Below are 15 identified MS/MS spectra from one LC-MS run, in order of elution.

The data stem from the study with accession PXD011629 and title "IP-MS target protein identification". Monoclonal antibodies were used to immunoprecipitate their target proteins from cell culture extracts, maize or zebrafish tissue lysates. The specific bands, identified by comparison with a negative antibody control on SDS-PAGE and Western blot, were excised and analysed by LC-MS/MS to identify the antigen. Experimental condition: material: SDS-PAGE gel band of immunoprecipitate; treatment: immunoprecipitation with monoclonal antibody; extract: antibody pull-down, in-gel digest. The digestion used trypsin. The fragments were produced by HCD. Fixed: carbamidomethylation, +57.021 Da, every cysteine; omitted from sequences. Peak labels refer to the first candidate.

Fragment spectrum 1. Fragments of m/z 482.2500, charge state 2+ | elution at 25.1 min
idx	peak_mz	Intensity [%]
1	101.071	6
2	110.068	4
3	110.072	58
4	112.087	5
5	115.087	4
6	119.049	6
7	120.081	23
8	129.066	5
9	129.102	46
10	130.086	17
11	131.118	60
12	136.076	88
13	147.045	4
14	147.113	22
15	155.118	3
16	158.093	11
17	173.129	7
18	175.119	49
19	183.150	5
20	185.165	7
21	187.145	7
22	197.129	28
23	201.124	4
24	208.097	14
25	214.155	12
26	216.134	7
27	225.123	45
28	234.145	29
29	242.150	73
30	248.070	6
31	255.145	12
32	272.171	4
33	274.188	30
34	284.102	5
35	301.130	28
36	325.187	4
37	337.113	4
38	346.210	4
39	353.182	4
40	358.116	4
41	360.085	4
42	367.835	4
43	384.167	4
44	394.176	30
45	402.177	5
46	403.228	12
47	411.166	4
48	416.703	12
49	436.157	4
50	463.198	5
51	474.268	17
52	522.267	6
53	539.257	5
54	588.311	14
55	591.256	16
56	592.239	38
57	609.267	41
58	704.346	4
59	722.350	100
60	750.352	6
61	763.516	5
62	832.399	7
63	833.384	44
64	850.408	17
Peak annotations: 147.113 -> y1; 234.145 -> y2; 394.176 -> y3; 609.267 -> y5; 722.350 -> y6; 850.408 -> y7; 242.150 -> b2; 129.102 -> y1-18; 130.086 -> y1-17; 216.134 -> y2-18; 463.198 -> y4-18; 591.256 -> y5-18; 592.239 -> y5-17; 704.346 -> y6-18; 832.399 -> y7-18; 833.384 -> y7-17; 416.703 -> y7-18(2+); 225.123 -> b2-17; 214.155 -> a2; 248.070 -> int(SC); 101.071 -> immonium Q
ID: IQLQSCSK
Match confidence: 0.99
Elemental formula: C39H70N12O14S | Error: -0.1 ppm

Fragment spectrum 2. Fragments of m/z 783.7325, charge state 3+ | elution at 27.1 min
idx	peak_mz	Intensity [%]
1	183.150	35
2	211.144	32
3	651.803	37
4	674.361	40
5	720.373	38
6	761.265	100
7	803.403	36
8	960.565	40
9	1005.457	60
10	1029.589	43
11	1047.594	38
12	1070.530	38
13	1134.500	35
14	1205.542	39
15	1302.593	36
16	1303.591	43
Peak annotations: 674.361 -> y5; 803.403 -> y6; 1005.457 -> y8; 1134.500 -> y9; 1205.542 -> y10; 1302.593 -> y11; 651.803 -> y11(2+); 211.144 -> b2; 960.565 -> b9; 1047.594 -> b10; 1029.589 -> b10-18; 183.150 -> a2; 1303.591 -> y11 isotope
ID: LPPRQPTVASPAESDEENRQK
Match confidence: 0.90
Elemental formula: C98H161N31O36 | Error: +1.5 ppm

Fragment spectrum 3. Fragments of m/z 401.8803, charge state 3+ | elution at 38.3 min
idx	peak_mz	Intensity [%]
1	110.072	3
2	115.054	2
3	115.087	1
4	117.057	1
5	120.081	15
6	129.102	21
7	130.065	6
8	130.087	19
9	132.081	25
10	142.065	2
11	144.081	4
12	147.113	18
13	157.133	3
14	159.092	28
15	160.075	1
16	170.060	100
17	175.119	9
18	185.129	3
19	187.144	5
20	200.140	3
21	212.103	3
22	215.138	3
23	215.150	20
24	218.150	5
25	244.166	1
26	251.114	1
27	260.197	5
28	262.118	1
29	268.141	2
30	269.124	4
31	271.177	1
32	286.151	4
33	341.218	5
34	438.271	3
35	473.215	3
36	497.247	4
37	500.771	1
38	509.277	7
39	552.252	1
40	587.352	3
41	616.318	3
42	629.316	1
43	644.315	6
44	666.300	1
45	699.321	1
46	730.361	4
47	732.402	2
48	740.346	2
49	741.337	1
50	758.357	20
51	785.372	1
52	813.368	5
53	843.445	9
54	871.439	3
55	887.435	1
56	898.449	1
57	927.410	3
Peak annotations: 147.113 -> y1; 260.197 -> y2; 732.402 -> y6; 509.277 -> y8(2+); 129.102 -> y1-18; 130.087 -> y1-17; 500.771 -> y8-17(2+); 552.252 -> b4-17; 666.300 -> b5-17; 813.368 -> b6-17; 927.410 -> b7-17; 473.215 -> int(PNFN); 497.247 -> int(ERPN); 120.081 -> immonium F; 159.092 -> immonium W
ID: WERPNFNIK
Match confidence: 0.99
Elemental formula: C56H82N16O14 | Error: -0.5 ppm

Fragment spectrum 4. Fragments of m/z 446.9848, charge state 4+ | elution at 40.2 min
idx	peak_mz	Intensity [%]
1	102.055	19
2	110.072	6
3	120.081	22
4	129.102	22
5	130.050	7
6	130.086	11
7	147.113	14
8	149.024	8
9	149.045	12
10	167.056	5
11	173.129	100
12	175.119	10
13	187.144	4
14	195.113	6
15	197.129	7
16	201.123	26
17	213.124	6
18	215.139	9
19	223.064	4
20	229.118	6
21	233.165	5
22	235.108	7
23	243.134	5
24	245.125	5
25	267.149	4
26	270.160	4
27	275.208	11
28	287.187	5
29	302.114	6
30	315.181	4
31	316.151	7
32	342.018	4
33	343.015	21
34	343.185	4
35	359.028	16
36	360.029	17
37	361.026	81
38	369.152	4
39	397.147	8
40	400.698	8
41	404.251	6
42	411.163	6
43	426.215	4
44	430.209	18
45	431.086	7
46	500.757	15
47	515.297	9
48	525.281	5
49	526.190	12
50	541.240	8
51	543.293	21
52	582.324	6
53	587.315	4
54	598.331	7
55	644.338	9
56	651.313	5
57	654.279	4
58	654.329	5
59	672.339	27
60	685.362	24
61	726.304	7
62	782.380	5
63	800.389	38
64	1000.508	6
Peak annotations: 147.113 -> y1; 275.208 -> y2; 404.251 -> y3; 598.331 -> y5; 685.362 -> y6; 343.185 -> y6(2+); 800.389 -> y7; 400.698 -> y7(2+); 1000.508 -> y9; 500.757 -> y9(2+); 315.181 -> b2; 430.209 -> b3; 543.293 -> b4; 672.339 -> b5; 129.102 -> y1-18; 130.086 -> y1-17; 782.380 -> y7-18; 525.281 -> b4-18; 654.329 -> b5-18; 287.187 -> a2; 515.297 -> a4; 644.338 -> a5; 316.151 -> int(SLD); 397.147 -> int(DSGH); 411.163 -> int(SGHE); 102.055 -> immonium E; 110.072 -> immonium H
ID: KWDLEISLDSGHEKK
Match confidence: 0.99
Elemental formula: C79H125N21O26 | Error: -0.2 ppm

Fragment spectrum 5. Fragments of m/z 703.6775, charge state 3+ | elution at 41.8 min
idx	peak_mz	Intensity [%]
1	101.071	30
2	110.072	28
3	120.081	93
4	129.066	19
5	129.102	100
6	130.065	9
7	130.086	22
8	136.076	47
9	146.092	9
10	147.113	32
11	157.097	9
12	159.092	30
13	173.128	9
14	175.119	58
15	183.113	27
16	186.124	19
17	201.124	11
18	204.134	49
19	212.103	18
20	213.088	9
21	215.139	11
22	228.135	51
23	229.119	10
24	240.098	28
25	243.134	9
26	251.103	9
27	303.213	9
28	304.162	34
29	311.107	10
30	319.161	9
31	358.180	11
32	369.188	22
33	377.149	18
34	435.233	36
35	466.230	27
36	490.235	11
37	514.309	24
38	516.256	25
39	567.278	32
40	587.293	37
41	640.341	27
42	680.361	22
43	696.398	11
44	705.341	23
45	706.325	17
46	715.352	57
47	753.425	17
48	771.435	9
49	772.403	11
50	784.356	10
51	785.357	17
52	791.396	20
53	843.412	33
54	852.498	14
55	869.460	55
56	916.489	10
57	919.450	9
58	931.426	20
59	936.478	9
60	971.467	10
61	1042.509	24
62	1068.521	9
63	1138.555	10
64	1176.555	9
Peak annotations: 147.113 -> y1; 204.134 -> y2; 319.161 -> y3; 466.230 -> y4; 567.278 -> y5; 680.361 -> y6; 936.478 -> y8; 1138.555 -> y10; 369.188 -> b3; 516.256 -> b4; 587.293 -> b5; 715.352 -> b6; 358.180 -> b6(2+); 843.412 -> b7; 971.467 -> b8; 1042.509 -> b9; 129.102 -> y1-18; 130.086 -> y1-17; 186.124 -> y2-18; 791.396 -> y7-17; 919.450 -> y8-17; 706.325 -> b12-18(2+); 101.071 -> immonium Q; 120.081 -> immonium F
ID: RPDFAQQQAMQQLTFDGK
Match confidence: 0.99
Elemental formula: C91H141N27O29S | Error: -0.1 ppm

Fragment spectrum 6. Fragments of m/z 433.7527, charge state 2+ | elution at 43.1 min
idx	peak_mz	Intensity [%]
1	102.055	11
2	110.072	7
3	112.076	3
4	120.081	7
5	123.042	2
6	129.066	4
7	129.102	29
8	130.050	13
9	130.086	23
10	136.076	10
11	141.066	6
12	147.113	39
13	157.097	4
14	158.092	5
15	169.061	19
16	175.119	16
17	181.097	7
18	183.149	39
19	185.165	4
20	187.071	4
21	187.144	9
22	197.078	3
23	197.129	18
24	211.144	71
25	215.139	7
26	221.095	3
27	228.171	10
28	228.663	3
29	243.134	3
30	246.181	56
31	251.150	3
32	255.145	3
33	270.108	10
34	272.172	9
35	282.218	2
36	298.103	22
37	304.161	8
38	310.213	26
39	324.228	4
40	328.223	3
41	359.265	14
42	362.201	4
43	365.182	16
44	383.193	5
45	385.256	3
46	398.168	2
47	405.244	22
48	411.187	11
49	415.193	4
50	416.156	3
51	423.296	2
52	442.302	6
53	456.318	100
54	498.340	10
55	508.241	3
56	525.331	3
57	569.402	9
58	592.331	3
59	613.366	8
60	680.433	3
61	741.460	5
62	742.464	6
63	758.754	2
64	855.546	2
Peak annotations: 147.113 -> y1; 246.181 -> y2; 359.265 -> y3; 456.318 -> y4; 228.663 -> y4(2+); 569.402 -> y5; 169.061 -> b2; 298.103 -> b3; 411.187 -> b4; 508.241 -> b5; 129.102 -> y1-18; 130.086 -> y1-17; 228.171 -> y2-18; 680.433 -> y6-18; 141.066 -> a2; 270.108 -> a3; 383.193 -> a4; 183.149 -> int(LP-28); 187.071 -> int(GE); 211.144 -> int(LP); 215.139 -> int(EL-28); 243.134 -> int(EL); 310.213 -> int(PLV); 324.228 -> int(LPL); 423.296 -> int(LPLV); 102.055 -> immonium E
ID: (-17.03)-QGELPLVK
Match confidence: 0.99
Elemental formula: C40H67N9O12 | Error: -0.1 ppm
Likely co-fragmented peptide: M(+15.99)TPPIKDLLPR/3 at m/z 432.92, with 175.119 -> y1; 272.172 -> y2; 385.256 -> y3; 498.340 -> y4; 613.366 -> y5; 741.460 -> y6

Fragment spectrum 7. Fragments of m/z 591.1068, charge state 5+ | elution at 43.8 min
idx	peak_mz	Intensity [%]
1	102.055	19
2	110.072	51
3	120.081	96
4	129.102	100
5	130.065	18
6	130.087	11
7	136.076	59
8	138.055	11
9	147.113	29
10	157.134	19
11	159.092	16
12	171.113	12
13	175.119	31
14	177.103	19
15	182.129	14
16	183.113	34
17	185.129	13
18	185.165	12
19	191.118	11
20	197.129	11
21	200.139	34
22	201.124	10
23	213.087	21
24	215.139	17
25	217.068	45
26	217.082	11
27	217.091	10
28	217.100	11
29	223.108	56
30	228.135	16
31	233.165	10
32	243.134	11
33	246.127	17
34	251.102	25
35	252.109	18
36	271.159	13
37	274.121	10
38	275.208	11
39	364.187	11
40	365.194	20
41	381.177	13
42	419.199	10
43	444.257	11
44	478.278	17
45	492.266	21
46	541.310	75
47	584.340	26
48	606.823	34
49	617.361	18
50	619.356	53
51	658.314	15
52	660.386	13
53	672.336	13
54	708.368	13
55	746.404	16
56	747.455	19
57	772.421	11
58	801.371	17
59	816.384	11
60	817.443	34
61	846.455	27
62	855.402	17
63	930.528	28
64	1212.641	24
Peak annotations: 175.119 -> y1; 444.257 -> y4; 541.310 -> y5; 271.159 -> y5(2+); 1212.641 -> y11; 606.823 -> y11(2+); 252.109 -> b2; 365.194 -> b3; 478.278 -> b4; 708.368 -> b6; 855.402 -> b7; 419.199 -> b7-18(2+); 381.177 -> int(PPAD); 672.336 -> int(PPADYK); 102.055 -> immonium E; 110.072 -> immonium H; 120.081 -> immonium F; 136.076 -> immonium Y
ID: HNLITEM(+15.99)VALNPDFKPPADYKPPATR
Match confidence: 0.90
Elemental formula: C133H207N35O39S | Error: -1.2 ppm

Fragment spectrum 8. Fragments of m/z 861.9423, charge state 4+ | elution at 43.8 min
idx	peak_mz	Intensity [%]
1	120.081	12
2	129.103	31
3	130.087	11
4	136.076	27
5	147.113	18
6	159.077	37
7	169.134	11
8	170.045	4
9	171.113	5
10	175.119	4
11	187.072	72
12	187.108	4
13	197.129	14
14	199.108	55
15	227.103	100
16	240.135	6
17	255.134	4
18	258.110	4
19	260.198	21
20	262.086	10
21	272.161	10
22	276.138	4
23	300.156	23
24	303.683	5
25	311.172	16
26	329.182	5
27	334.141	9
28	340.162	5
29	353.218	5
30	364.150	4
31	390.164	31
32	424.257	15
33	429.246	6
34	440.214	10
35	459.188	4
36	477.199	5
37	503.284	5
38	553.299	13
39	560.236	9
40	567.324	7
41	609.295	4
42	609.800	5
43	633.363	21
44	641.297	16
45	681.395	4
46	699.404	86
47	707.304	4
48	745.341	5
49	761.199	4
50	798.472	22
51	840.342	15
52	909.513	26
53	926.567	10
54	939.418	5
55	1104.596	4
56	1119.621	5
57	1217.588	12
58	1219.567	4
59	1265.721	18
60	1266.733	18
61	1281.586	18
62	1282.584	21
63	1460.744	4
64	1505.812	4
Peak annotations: 147.113 -> y1; 260.198 -> y2; 503.284 -> y4; 699.404 -> y6; 798.472 -> y7; 926.567 -> y8; 1265.721 -> y11; 633.363 -> y11(2+); 909.513 -> y16(2+); 187.072 -> b2; 300.156 -> b3; 129.103 -> y1-18; 130.087 -> y1-17; 681.395 -> y6-18; 159.077 -> a2; 272.161 -> a3; 169.134 -> int(PV-28); 197.129 -> int(PV); 199.108 -> int(PE-28); 227.103 -> int(PE); 258.110 -> int(QE); 262.086 -> int(NM(+15.99)); 276.138 -> int(M(+15.99)K); 311.172 -> int(PVN); 340.162 -> int(PNQ); 364.150 -> int(TFD); 390.164 -> int(PEY); 424.257 -> int(PVVQ); 440.214 -> int(PVNE); 477.199 -> int(PEYS); 553.299 -> int(PVVQE); 567.324 -> int(PNQKV); 120.081 -> immonium F; 136.076 -> immonium Y; 1266.733 -> y11 isotope
ID: DALPEYSTFDVNM(+15.99)KPVVQEPNQKVPVNELK
Match confidence: 0.90
Elemental formula: C153H242N38O50S | Error: +3.4 ppm

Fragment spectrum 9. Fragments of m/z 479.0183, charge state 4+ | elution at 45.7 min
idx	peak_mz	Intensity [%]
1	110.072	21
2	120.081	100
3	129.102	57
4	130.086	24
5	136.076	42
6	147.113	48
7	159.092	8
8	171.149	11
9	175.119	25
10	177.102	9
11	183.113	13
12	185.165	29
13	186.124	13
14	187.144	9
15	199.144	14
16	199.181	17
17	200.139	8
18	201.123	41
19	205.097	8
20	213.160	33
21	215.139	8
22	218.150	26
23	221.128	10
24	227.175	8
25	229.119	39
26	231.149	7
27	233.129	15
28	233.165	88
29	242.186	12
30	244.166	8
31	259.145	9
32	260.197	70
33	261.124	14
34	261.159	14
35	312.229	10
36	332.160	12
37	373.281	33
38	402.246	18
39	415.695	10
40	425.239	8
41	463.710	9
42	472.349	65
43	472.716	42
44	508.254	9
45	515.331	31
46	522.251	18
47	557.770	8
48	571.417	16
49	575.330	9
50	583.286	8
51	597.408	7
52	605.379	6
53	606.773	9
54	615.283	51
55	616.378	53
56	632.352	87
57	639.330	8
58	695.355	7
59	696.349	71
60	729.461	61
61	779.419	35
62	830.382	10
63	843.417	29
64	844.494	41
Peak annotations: 147.113 -> y1; 260.197 -> y2; 373.281 -> y3; 187.144 -> y3(2+); 472.349 -> y4; 571.417 -> y5; 186.124 -> b2; 830.382 -> b8; 415.695 -> b8(2+); 472.716 -> b9(2+); 522.251 -> b10(2+); 557.770 -> b11(2+); 615.283 -> b12(2+); 129.102 -> y1-18; 130.086 -> y1-17; 242.186 -> y2-18; 463.710 -> b9-18(2+); 606.773 -> b12-17(2+); 312.229 -> int(LVV); 110.072 -> immonium H
ID: KGTM(+15.99)TTGHNVADLVVILK
Match confidence: 0.99
Elemental formula: C83H145N23O26S | Error: -0.6 ppm

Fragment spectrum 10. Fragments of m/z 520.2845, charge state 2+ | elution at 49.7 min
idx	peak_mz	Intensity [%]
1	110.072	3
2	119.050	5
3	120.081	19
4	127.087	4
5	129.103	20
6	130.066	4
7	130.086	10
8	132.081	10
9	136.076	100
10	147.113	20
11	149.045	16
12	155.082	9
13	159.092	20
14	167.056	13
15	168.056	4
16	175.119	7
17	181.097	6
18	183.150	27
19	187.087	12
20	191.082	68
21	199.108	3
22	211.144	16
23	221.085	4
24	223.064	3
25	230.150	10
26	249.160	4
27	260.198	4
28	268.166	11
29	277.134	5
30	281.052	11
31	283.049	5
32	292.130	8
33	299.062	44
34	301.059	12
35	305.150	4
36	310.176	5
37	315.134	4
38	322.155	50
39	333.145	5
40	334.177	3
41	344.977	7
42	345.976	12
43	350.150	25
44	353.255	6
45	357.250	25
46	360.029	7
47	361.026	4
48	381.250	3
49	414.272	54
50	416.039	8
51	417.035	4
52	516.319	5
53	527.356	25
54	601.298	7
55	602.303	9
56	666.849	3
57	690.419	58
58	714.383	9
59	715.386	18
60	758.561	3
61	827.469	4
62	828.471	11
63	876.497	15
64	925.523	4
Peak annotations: 147.113 -> y1; 260.198 -> y2; 357.250 -> y3; 414.272 -> y4; 527.356 -> y5; 690.419 -> y6; 876.497 -> y7; 350.150 -> b2; 129.103 -> y1-18; 130.086 -> y1-17; 322.155 -> a2; 127.087 -> int(GP-28); 155.082 -> int(GP); 183.150 -> int(PL-28); 211.144 -> int(PL); 268.166 -> int(LGP); 334.177 -> int(YLG); 381.250 -> int(LGPL); 136.076 -> immonium Y; 159.092 -> immonium W
ID: YWYLGPLK
Match confidence: 0.99
Elemental formula: C54H74N10O11 | Error: +0.6 ppm

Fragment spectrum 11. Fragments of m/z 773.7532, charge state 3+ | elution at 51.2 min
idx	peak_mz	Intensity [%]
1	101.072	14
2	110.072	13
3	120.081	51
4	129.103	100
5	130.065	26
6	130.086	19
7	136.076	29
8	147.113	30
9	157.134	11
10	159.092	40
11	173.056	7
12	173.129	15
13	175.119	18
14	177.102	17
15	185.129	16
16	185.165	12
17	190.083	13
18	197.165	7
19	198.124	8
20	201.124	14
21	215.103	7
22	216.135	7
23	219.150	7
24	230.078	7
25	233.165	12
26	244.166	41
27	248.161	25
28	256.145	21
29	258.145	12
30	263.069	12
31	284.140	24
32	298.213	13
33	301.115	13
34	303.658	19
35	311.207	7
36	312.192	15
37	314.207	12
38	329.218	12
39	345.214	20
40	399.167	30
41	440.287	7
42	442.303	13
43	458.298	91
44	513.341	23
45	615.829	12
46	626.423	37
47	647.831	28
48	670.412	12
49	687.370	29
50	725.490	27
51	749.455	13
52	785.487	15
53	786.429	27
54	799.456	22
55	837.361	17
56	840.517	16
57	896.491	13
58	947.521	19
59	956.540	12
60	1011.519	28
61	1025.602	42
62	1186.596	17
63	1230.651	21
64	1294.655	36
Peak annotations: 147.113 -> y1; 248.161 -> y2; 458.298 -> y4; 749.455 -> y6; 896.491 -> y7; 1011.519 -> y8; 1294.655 -> y10; 647.831 -> y10(2+); 216.135 -> b2; 329.218 -> b3; 442.303 -> b4; 513.341 -> b5; 626.423 -> b6; 725.490 -> b7; 840.517 -> b8; 1025.602 -> b10; 129.103 -> y1-18; 130.086 -> y1-17; 440.287 -> y4-18; 947.521 -> y8-64; 1230.651 -> y10-64; 615.829 -> y10-64(2+); 198.124 -> b2-18; 311.207 -> b3-18; 312.192 -> b3-17; 157.134 -> int(LA-28); 173.056 -> int(DG); 173.129 -> int(SI-28); 185.129 -> int(LA); 201.124 -> int(SI); 215.103 -> int(VD); 256.145 -> int(PW-28); 263.069 -> int(DM(+15.99)); 284.140 -> int(PW); 298.213 -> int(ILA); 301.115 -> int(DGQ); 314.207 -> int(SIL); 399.167 -> int(PWD); 837.361 -> int(PWDM(+15.99)YK); 101.072 -> immonium Q; 136.076 -> immonium Y; 159.092 -> immonium W
ID: KSILALVDGQPWDM(+15.99)YKPLTK
Match confidence: 0.99
Elemental formula: C107H171N25O30S | Error: +1.4 ppm

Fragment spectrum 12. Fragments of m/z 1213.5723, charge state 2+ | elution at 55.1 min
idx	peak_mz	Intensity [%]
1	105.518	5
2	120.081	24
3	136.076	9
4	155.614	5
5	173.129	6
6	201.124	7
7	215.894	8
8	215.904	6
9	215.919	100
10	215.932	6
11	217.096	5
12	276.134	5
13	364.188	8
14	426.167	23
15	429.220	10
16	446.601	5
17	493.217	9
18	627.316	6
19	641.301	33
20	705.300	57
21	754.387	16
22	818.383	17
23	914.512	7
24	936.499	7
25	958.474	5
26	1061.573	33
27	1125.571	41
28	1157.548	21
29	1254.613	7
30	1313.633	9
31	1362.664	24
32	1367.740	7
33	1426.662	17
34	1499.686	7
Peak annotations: 493.217 -> y4; 705.300 -> y6; 818.383 -> y7; 1125.571 -> y10; 1254.613 -> y11; 1426.662 -> y13; 201.124 -> b2; 364.188 -> b3; 429.220 -> y4-64; 641.301 -> y6-64; 754.387 -> y7-64; 1061.573 -> y10-64; 1362.664 -> y13-64; 173.129 -> a2; 426.167 -> int(YFD); 120.081 -> immonium F; 136.076 -> immonium Y
ID: TVYFDFQVGDEPPILPDM(+15.99)GNR
Match confidence: 0.90
Elemental formula: C109H160N26O35S | Error: +1.7 ppm

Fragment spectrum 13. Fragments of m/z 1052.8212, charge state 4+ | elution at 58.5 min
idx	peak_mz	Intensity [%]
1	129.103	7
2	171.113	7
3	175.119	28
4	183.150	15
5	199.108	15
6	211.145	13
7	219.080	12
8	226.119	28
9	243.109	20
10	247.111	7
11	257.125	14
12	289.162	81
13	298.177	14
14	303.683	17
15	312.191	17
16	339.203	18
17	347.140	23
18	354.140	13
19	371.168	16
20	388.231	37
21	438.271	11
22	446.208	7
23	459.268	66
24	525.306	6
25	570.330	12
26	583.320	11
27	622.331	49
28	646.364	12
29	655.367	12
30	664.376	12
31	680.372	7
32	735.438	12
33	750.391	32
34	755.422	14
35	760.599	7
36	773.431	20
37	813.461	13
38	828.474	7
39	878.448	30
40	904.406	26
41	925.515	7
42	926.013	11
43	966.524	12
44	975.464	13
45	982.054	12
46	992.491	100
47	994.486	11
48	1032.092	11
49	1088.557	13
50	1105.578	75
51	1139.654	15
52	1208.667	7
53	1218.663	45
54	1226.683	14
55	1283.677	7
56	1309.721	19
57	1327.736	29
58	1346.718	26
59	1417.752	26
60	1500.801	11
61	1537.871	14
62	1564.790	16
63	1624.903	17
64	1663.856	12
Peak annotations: 175.119 -> y1; 289.162 -> y2; 388.231 -> y3; 459.268 -> y4; 622.331 -> y5; 750.391 -> y6; 878.448 -> y7; 992.491 -> y8; 1105.578 -> y9; 1218.663 -> y10; 1346.718 -> y11; 1417.752 -> y12; 1564.790 -> y13; 1663.856 -> y14; 199.108 -> b2; 312.191 -> b3; 773.431 -> b7; 1139.654 -> b11; 570.330 -> b11(2+); 1226.683 -> b12; 1327.736 -> b13; 664.376 -> b13(2+); 1537.871 -> b15; 1624.903 -> b16; 925.515 -> b18(2+); 982.054 -> b19(2+); 975.464 -> y8-17; 1088.557 -> y9-17; 1500.801 -> y13-64; 755.422 -> b7-18; 1309.721 -> b13-18; 655.367 -> b13-18(2+); 171.113 -> a2; 183.150 -> int(PL-28); 211.145 -> int(PL); 219.080 -> int(M(+15.99)A); 226.119 -> int(PQ); 243.109 -> int(NQ); 247.111 -> int(VM(+15.99)); 257.125 -> int(QQ); 298.177 -> int(PIS); 339.203 -> int(PQL); 347.140 -> int(M(+15.99)AQ); 371.168 -> int(NQQ); 438.271 -> int(LPNL); 446.208 -> int(VM(+15.99)AQ); 680.372 -> int(PQLVNQ); 926.013 -> b18(2+) isotope
ID: TPLPNLHPGLVSTPISPQLVNQQLVM(+15.99)AQLLNQQYAVNR
Match confidence: 0.99
Elemental formula: C187H307N53O55S | Error: -0.4 ppm

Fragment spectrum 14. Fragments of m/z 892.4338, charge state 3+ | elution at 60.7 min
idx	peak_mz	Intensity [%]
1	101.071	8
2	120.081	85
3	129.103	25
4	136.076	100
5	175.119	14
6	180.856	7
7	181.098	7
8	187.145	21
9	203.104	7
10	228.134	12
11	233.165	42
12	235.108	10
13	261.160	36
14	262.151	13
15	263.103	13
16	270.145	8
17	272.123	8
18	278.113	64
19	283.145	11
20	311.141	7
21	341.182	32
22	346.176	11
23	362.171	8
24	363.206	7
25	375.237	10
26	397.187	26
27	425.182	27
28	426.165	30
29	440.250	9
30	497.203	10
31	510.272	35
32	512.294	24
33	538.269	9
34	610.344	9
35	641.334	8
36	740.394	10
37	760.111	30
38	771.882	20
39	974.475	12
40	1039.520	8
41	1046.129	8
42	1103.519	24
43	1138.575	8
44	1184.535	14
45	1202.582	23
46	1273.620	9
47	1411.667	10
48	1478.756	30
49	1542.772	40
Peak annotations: 175.119 -> y1; 262.151 -> y2; 375.237 -> y3; 512.294 -> y4; 641.334 -> y5; 974.475 -> y8; 1103.519 -> y9; 1202.582 -> y10; 1273.620 -> y11; 1542.772 -> y14; 771.882 -> y14(2+); 278.113 -> b3; 425.182 -> b4; 538.269 -> b5; 1039.520 -> y9-64; 1478.756 -> y14-64; 397.187 -> a4; 510.272 -> a5; 233.165 -> int(FL-28); 235.108 -> int(YA); 261.160 -> int(FL); 263.103 -> int(DF); 270.145 -> int(APT); 283.145 -> int(YF-28); 311.141 -> int(YF); 341.182 -> int(APTA); 362.171 -> int(VDF); 426.165 -> int(DFY); 440.250 -> int(PTAAV); 497.203 -> int(DFYA); 120.081 -> immonium F; 136.076 -> immonium Y
ID: GGYFLVDFYAPTAAVESM(+15.99)VEHLSR
Match confidence: 0.99
Elemental formula: C122H179N29O37S | Error: +2.2 ppm

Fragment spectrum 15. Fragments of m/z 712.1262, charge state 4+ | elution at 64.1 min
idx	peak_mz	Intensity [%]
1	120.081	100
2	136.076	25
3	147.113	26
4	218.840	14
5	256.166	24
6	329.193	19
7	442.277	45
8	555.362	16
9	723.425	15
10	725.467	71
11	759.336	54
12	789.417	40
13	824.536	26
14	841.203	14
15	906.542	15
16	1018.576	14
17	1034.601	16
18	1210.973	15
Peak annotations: 329.193 -> y3; 442.277 -> y4; 555.362 -> y5; 725.467 -> y7; 824.536 -> y8; 789.417 -> b7; 120.081 -> immonium F; 136.076 -> immonium Y
ID: VSDKVM(+15.99)IPQDEYPEINFVGLLIGPR
Match confidence: 0.90
Elemental formula: C129H205N31O39S | Error: +0.9 ppm